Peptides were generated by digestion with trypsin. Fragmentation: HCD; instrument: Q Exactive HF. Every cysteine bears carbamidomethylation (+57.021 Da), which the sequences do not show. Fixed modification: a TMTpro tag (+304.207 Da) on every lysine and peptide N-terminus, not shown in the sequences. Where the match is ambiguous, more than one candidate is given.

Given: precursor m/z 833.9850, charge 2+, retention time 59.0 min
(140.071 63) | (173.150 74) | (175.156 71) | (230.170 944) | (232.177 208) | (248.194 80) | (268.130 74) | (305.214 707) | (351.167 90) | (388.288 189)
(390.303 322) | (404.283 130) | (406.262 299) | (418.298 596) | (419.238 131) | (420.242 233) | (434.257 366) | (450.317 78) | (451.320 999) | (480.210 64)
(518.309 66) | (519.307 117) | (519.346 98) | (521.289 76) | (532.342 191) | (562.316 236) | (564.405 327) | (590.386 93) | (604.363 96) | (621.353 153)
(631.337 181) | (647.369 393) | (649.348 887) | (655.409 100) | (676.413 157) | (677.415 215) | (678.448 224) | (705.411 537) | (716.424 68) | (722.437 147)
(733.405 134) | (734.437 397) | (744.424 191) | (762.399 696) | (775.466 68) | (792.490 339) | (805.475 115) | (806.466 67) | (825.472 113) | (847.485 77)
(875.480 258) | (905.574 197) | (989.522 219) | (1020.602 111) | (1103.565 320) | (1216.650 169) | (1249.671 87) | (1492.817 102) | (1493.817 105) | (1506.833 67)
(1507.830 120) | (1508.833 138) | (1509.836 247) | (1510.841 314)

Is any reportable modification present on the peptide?
Modifications to report: none.

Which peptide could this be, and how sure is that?
LNDDINNLK
Match probability: 99%

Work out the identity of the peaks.
305.214 (whole tag) | 390.303 (a1) | 418.298 (b1) | 451.320 (y1) | 532.342 (b2) | 564.405 (y2) | 647.369 (b3) | 678.448 (y3) | 762.399 (b4) | 775.466 (y4-NH3) | 792.490 (y4) | 825.472 (parent-NH3(2+)) | 847.485 (a5) | 875.480 (b5) | 905.574 (y5) | 989.522 (b6) | 1020.602 (y6) | 1103.565 (b7) | 1216.650 (b8) | 1249.671 (y8)

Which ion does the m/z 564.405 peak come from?
The ion y2 accounts for m/z 564.405: the last 2 residues (LK), charge 1+.